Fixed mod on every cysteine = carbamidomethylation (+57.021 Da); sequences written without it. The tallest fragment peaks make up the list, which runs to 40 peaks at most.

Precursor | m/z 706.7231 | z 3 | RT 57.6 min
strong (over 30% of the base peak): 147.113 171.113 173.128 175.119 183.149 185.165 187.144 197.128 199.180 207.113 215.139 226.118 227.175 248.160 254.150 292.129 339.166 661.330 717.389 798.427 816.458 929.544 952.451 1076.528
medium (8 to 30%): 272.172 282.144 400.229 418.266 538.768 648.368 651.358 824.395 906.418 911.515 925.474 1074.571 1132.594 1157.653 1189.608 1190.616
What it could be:
1. AVKEEFGSIDILVNNAGITK	90%
Matched intensity: 38%
Measured neutral mass: 2117.147 Da
Fragment ions: 147.113 is y1 | 171.113 is b2 | 248.160 is y2 | 292.129 is internal FGS | 418.266 is y4 | 538.768 is b10^2 | 717.389 is y7 | 816.458 is y8 | 929.544 is y9 | 1076.528 is b10 | 1157.653 is y11 | 1189.608 is b11 | 1190.616 is b11 M+1

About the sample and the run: Protease used: trypsin. Mass spectrometer used: Q Exactive HF.